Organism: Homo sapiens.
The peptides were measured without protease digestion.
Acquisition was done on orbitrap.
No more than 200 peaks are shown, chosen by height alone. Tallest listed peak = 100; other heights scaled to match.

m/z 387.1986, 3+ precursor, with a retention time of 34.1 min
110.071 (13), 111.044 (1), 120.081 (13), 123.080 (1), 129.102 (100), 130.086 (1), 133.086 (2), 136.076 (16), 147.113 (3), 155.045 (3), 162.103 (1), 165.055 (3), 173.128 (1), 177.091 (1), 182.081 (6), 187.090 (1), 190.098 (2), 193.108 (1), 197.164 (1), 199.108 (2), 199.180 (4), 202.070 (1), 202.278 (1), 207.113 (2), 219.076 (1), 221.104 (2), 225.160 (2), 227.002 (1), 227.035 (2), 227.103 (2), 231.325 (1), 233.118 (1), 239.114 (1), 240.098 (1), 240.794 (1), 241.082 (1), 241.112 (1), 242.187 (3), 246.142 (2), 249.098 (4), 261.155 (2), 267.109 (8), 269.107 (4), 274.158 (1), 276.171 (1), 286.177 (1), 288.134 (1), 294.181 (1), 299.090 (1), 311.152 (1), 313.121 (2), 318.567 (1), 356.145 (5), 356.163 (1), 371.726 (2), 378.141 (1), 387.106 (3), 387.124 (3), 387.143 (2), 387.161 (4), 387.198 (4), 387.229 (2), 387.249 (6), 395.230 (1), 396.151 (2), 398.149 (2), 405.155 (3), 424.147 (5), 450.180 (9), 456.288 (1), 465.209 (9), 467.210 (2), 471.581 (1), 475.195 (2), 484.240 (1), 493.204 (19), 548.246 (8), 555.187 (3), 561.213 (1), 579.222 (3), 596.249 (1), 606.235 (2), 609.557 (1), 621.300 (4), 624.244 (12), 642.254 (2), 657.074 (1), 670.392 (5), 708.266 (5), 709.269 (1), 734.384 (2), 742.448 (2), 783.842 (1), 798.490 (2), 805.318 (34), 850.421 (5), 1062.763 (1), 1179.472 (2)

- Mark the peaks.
  182.081: y1 +Y
313.121: y2 +M
450.180: y3 +H
579.222: y4 +E
708.266: y5 +E
805.318: y6 +P
467.210: y7 2+ +K
561.213: y4-H2O
199.180: a2
387.198: parent 3+
356.145: int(PEE)
378.141: int(EEH-H2O)
396.151: int(EEH)
398.149: int(EHM)
484.240: int(KPEE)
493.204: int(PEEH)
624.244: int(PEEHM)
110.071: immonium H
136.076: immonium Y
709.269: y5 13C

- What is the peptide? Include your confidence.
  ILKPEEHMY - 99%

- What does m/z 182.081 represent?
  The peak at m/z 182.081 comes from y1, that is, the last residue (Y), charge 1+.

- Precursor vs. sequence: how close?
  We calculate m/z 387.1987, so the error is -0.3 ppm.